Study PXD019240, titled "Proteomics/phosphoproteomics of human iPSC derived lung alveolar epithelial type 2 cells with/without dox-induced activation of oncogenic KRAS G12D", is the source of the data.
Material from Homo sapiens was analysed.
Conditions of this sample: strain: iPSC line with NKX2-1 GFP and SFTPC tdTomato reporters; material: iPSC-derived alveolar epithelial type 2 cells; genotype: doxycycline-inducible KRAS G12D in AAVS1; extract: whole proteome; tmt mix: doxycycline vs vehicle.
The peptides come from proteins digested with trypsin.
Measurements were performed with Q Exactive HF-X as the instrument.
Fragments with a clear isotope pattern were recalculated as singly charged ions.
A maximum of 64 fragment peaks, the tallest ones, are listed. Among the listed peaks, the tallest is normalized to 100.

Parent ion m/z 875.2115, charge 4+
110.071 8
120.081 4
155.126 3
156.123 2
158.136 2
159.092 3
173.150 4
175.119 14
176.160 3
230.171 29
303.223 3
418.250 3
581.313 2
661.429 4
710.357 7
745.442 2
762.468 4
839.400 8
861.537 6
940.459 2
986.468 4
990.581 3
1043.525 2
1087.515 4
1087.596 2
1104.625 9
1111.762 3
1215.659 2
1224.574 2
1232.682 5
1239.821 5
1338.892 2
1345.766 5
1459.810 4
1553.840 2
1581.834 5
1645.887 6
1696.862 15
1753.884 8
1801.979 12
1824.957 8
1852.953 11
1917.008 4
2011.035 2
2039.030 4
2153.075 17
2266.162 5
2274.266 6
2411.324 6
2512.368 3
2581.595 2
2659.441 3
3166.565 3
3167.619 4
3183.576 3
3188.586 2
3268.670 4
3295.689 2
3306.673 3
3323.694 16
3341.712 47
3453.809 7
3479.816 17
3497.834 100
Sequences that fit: {"(+229.16)-TSYEEFTHK(+229.16)DGVWNLQNEVTK(+229.16)ER": "99%"}
Calculated mass: 3496.8195 Da
Intensity explained: 75%
Backbone bonds with an ion: 20 of 22
Residues whose order the peaks leave open: T20-E22
Labelled peaks: y1 +R = 175.12, y4 +TK(+229.16)E = 762.47, y5 +V = 861.54, y6 +E = 990.58, y7 +N = 1104.63, y8 +Q = 1232.68, y9 +L = 1345.77, y10 +N = 1459.81, y11 +W = 1645.89, y13 +GV = 1801.98, y14 +D = 1917.01, y15 +K(+229.16) = 2274.27, y16 +H = 2411.32, y17 +T = 2512.37, y18 +F = 2659.44, y22 = 3167.62, b2 +(+229.16)-TS = 418.25, b3 +Y = 581.31, b4 +E = 710.36, b5 +E = 839.40, b6 +F = 986.47, b7 +T = 1087.52, b8 +H = 1224.57, b9 +K(+229.16) = 1581.83, b10 +D = 1696.86, b11 +G = 1753.88, b12 +V = 1852.95, b13 +W = 2039.03, b14 +N = 2153.08, b15 +L = 2266.16, b22 = 3323.69, y4-NH3 = 745.44, y7-NH3 = 1087.60, y8-NH3 = 1215.66, b22-NH3 = 3306.67, a1 = 303.22, a9 = 1553.84, a12 = 1824.96, a13 = 2011.04, prec = 3497.83, Imm-H = 110.07, Imm-F = 120.08, Imm-W = 159.09, intact tag = 230.17